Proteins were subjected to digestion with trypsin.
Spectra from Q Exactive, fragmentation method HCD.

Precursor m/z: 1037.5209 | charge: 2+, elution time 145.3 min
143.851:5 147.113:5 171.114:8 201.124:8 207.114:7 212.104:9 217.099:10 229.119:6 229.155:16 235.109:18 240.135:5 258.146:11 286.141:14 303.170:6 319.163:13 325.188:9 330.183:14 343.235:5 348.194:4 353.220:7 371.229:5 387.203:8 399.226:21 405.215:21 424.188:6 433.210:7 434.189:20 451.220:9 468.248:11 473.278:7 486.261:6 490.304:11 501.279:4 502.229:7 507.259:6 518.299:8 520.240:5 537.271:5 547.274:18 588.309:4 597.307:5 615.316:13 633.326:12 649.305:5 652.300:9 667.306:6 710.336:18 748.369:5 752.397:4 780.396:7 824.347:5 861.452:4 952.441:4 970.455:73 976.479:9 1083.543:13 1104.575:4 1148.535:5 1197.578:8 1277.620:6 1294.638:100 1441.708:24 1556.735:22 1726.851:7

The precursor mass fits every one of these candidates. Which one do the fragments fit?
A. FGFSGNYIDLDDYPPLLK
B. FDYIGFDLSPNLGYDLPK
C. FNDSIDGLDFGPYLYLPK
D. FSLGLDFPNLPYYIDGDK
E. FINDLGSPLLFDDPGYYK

Option D: FSLGLDFPNLPYYIDGDK.

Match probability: 99%
Fragment ions: {"147.113": "y1", "319.163": "y3", "434.189": "y4", "547.274": "y5", "710.336": "y6", "970.455": "y8", "1083.543": "y9", "1197.578": "y10", "1294.638": "y11", "1441.708": "y12", "1556.735": "y13", "1726.851": "y15", "235.109": "b2", "348.194": "b3", "405.215": "b4", "518.299": "b5", "633.326": "b6", "780.396": "b7", "1104.575": "b10", "952.441": "y8-H2O", "1277.620": "y11-NH3", "217.099": "b2-H2O", "330.183": "b3-H2O", "387.203": "b4-H2O", "615.316": "b6-H2O", "207.114": "a2", "490.304": "a5", "752.397": "a7", "171.114": "LG internal", "201.124": "SL internal", "212.104": "PN internal", "229.119": "LD internal", "240.135": "SLG-H2O internal", "258.146": "SLG internal", "286.141": "GLD internal", "325.188": "PNL internal", "371.229": "SLGL internal", "399.226": "LGLD internal", "424.188": "PYY internal", "433.210": "GLDF internal", "537.271": "LPYY internal", "652.300": "PYYID internal", "748.369": "PNLPYY internal"}